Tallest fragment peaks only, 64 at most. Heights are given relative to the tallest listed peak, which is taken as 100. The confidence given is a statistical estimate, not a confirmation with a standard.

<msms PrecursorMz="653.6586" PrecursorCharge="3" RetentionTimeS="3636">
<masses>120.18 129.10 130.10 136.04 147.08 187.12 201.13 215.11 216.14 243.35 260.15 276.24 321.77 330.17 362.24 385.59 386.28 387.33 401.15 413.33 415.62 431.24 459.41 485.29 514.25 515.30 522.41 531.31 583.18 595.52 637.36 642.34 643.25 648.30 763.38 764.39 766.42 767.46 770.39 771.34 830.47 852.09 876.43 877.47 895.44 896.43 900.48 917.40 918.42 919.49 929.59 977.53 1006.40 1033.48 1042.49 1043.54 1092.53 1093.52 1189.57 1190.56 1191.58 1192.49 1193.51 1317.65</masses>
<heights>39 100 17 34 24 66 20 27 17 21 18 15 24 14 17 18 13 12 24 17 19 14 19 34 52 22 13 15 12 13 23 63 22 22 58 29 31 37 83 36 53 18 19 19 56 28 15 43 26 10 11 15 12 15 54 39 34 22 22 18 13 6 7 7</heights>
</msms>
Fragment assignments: 120.18 = immonium F; 129.10 = a1 or y1-H2O; 147.08 = y1; 201.13 = b3^2+; 321.77 = b5^2+; 362.24 = y3; 385.59 = b6^2+; 401.15 = b3; 459.41 = b7^2+; 514.25 = b4; 515.30 = b4 iso1; 595.52 = y9^2+; 637.36 = y5; 642.34 = b5; 643.25 = b5 iso1; 766.42 = y6; 770.39 = b6; 771.34 = b6 iso1; 895.44 = y7; 896.43 = y7 iso1; 917.40 = b7; 918.42 = b7 iso1; 1042.49 = y8; 1043.54 = y8 iso1; 1189.57 = y9; 1190.56 = y9 iso1; 1193.51 = b9; 1317.65 = y10
Match: REDIQQFFEEFQSKK
ID confidence: 99%
Close rivals: none in contention
Mods: none; Bonds covered: 10 of 14; Protein match: Putative E3 ubiquitin-protein ligase UBR7 (UBR7, Q8N806); Location: 399-413; Protein's organism: Homo sapiens; Observed mass: 1957.954 Da

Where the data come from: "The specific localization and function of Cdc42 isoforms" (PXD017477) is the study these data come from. This one is from Homo sapiens. Recorded for this sample: strain: HEK; material: cell lysate; extract: GFP-Trap immunoprecipitation, on-bead trypsin/LysC digest; time: 2 days after transfection. Proteolysis was carried out with trypsin. The measurements used Orbitrap Fusion as the mass spectrometer and HCD for fragmentation. The fragment scans are low resolution (about ±0.5 m/z).